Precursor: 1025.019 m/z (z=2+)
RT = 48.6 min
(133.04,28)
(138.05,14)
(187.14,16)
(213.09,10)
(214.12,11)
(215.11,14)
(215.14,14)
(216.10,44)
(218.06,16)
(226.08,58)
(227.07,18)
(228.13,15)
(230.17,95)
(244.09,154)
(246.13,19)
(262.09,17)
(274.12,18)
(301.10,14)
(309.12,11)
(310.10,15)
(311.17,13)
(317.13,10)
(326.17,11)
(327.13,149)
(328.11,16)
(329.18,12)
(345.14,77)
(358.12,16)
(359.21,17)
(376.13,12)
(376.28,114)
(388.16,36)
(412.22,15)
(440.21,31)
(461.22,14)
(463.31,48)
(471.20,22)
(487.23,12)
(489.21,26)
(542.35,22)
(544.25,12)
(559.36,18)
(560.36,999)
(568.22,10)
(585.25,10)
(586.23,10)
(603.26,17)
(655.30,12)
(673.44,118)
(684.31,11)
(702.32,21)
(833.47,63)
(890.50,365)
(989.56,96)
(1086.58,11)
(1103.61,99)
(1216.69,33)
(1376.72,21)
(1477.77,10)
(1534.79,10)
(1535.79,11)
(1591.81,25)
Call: NETLGGTC(cam)LNVGC(cam)IPSK(tmt)
Probability correct: 0.99
Competing matches: n/a
Mods: carbamidomethylation on C8, carbamidomethylation on C13 and a TMT 6/10/11-plex tag on K17 | Molecular formula: C82[13C]4H146N23[15N]O29S2 | Calculated mass: 2048.0234 Da | Intensity explained: 91% | Cleavages seen: 15 of 16 | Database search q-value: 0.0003 | Taxon: Mus musculus | Observed mass: 2048.023 Da
Fragment ions:
mz,ion
133.04,immonium C(cam)
187.14,int TL-CO
214.12,int NV
215.14,int TL
216.10,a2+
218.06,int GC(cam)
226.08,b2-H2O+
227.07,b2-NH3+
228.13,int LN
230.17,whole tag
244.09,b2+
246.13,int C(cam)L-CO
262.09,int TC(cam)
274.12,int C(cam)L
317.13,int VGC(cam)
327.13,b3-H2O+
328.11,b3-NH3+
329.18,int TLGG
345.14,b3+
376.13,int GGTC(cam)
376.28,y1+
388.16,int C(cam)LN
440.21,b4-H2O+
463.31,y2+
487.23,int C(cam)LNV
489.21,int TC(cam)LN
542.35,y3-H2O+
560.36,y3+
655.30,b7-H2O+
673.44,y4+
833.47,y5+
890.50,y6+
989.56,y7+
1086.58,y8-NH3+
1103.61,y8+
1216.69,y9+
1376.72,y10+
1477.77,y11+
1534.79,y12+
1535.79,y12+ iso1
1591.81,y13+

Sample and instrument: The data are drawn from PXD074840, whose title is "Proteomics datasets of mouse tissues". Species: Mus musculus. Tissue-resolved proteome and N-glycoproteome atlas of adult male and female C57BL/6N mice across many tissues. Each tissue was analysed as a TMT 11-plex set of five males and five females plus a pooled reference. Experimental condition: strain: C57BL/6N; sex: male and female mixed in TMT set. Protease: trypsin. Fragmentation was carried out by HCD, with Orbitrap Exploris 240 as the instrument.